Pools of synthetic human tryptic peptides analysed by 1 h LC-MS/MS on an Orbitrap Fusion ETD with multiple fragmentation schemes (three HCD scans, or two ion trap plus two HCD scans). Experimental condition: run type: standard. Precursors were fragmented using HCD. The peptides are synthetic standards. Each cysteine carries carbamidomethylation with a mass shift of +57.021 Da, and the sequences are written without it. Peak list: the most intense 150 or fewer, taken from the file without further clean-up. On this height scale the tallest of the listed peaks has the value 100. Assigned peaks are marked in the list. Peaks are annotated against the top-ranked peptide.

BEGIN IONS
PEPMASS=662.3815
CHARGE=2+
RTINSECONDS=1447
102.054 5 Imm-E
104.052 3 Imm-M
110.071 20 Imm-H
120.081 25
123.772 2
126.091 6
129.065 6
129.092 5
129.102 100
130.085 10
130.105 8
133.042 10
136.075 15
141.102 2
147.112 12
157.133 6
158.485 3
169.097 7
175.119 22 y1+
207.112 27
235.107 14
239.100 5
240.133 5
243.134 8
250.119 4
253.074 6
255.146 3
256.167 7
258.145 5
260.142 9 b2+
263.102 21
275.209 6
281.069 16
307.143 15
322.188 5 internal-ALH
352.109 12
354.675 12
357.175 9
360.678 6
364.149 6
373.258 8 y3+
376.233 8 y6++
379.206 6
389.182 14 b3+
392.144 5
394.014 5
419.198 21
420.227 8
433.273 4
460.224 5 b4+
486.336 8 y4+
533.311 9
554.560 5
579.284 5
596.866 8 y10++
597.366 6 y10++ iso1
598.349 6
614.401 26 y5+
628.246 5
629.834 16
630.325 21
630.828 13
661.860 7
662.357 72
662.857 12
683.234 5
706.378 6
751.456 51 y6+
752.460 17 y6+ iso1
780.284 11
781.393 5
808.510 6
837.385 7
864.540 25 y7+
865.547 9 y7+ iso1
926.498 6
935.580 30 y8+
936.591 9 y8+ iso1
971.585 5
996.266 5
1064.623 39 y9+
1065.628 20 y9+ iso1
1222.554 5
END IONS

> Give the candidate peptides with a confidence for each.
* MKEALHQIVVR - very high, 99%